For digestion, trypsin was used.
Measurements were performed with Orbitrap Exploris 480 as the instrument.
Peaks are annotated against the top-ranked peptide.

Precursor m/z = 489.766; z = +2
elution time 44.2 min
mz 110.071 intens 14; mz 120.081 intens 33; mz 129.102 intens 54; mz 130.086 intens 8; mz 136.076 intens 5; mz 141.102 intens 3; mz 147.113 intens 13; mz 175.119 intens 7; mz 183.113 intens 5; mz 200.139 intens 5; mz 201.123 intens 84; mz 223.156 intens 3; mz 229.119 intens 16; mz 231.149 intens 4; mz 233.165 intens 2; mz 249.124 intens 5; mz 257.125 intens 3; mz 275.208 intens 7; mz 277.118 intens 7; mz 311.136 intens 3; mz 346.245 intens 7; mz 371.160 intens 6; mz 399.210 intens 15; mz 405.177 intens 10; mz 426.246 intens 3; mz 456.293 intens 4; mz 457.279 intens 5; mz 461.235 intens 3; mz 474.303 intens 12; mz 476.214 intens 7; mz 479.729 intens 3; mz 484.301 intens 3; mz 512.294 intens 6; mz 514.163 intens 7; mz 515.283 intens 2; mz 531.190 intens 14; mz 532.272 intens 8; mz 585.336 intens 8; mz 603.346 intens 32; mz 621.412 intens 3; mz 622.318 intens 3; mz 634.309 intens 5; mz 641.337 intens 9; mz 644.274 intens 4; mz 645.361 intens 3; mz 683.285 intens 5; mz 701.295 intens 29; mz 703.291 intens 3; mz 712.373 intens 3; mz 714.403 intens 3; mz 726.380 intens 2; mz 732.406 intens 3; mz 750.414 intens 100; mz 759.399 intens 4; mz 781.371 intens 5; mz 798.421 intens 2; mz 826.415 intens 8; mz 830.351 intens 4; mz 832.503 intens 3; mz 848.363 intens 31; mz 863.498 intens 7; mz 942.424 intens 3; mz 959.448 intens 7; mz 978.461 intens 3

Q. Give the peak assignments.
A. Imm-F (120.08); y1-H2O (129.10); y1-NH3 (130.09); y1 (147.11); AK internal (200.14); a2 (201.12); b2 (229.12); FE-CO internal (249.12); y2 (275.21); FE internal (277.12); y3 (346.25); FEQ internal (405.18); y4-H2O (456.29); y4-NH3 (457.28); y4 (474.30); FEQA internal (476.21); y5-H2O (585.34); y5 (603.35); y6-H2O (732.41); y6 (750.41); y7 (863.50)

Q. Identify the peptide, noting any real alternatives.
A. DLFEQAKK
Match confidence: near certain, 99%

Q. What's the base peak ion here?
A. The m/z 750.414 peak is y6, meaning the last 6 residues (FEQAKK), charge 1+.